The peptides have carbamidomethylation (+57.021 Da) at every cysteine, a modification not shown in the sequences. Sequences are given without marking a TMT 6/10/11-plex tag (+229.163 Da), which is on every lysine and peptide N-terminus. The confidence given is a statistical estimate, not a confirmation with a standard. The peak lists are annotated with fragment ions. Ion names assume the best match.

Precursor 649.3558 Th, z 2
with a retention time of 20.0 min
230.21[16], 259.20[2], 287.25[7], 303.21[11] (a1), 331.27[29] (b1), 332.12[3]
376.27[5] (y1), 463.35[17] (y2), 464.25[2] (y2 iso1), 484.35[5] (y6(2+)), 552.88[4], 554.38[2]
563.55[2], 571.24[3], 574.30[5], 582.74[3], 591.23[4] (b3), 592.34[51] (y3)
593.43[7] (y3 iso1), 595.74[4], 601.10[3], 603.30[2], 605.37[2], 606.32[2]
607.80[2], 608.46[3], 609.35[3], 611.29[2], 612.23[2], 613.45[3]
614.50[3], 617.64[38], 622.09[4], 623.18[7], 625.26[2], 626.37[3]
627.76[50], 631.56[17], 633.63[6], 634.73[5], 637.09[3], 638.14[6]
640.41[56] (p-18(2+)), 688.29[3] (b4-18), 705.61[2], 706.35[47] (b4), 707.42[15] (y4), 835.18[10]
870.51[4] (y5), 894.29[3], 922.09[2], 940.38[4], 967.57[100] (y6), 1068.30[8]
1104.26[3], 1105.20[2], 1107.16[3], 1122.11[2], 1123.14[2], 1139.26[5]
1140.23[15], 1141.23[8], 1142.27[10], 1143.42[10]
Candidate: TPYDESK
Confidence in the match: 0.99
Also possible: none found
Mods: only the fixed ones
Molecular formula: C52[13C]8H94N10[15N]2O19
Explained intensity: 53%
Cleavages seen: 6 of 6
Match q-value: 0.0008
Protein: Nucleosome-remodeling factor subunit BPTF (BPTF, Q12830)
Protein positions: 2874-2880
Organism: Homo sapiens
Precursor neutral mass: 1296.697 Da

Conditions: The sample was obtained from Homo sapiens. Conditions of this sample: run type: fraction series; material: hiPSC-derived pancreatic endocrine cells and adult pancreatic islets (mixed in TMT pool); extract: basic pH reversed-phase peptide fraction. Proteins were digested with trypsin. MS/MS on Orbitrap Fusion, fragmentation by CID. The fragment scans are low resolution (about ±0.5 m/z).